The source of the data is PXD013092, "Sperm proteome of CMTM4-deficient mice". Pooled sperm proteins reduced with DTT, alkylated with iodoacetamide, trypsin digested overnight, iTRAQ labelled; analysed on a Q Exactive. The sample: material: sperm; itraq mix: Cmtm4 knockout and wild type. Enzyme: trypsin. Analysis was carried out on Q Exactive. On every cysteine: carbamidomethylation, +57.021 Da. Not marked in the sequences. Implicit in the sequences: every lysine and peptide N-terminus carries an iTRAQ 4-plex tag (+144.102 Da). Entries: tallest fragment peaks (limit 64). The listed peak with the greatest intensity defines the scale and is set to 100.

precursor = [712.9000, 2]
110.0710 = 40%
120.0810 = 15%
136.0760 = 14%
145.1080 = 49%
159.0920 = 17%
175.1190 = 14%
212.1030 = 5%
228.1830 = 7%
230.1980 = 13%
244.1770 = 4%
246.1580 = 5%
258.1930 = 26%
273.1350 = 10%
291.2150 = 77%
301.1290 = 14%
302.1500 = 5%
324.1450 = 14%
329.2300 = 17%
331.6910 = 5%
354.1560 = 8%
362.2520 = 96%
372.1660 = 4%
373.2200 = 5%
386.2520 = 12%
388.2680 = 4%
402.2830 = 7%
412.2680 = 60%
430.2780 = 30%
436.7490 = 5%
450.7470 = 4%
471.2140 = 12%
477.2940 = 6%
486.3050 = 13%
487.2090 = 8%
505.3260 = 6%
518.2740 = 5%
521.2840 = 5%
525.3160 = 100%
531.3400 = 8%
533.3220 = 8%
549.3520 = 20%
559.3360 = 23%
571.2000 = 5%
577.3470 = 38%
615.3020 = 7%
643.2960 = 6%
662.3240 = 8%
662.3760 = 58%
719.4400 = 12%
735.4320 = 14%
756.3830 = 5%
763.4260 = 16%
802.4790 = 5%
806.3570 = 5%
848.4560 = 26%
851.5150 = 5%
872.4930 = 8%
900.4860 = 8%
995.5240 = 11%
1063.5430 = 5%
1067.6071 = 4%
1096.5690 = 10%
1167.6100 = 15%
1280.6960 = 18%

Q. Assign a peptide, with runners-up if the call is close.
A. LATFWHYAK (prob. 99%)

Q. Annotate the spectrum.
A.
immonium H	110.0710
immonium F	120.0810
immonium Y	136.0760
whole tag	145.1080
immonium W	159.0920
a1	230.1980
b1	258.1930
int(HY-CO)	273.1350
y1	291.2150
int(HY)	301.1290
int(WH)	324.1450
b2	329.2300
y4^2	331.6910
y2	362.2520
int(HYA)	372.1660
a3	402.2830
b3-H2O	412.2680
b3	430.2780
b6^2	450.7470
int(FWH)	471.2140
int(WHY)	487.2090
y3	525.3160
a4	549.3520
b4-H2O	559.3360
b4	577.3470
y4	662.3760
a5	735.4320
b5	763.4260
y5	848.4560
a6	872.4930
b6	900.4860
y6	995.5240
b7	1063.5430
y7	1096.5690
y8	1167.6100

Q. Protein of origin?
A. ATP synthase F(0) complex subunit g, mitochondrial (Atp5mg, Q9CPQ8), residues 27 to 35.

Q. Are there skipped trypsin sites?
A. Zero missed sites.

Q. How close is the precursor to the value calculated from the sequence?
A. Calc. m/z 712.9001, error -0.1 ppm.

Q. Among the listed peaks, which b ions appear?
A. b1, b2, b3, b4, b5, b6 and b7.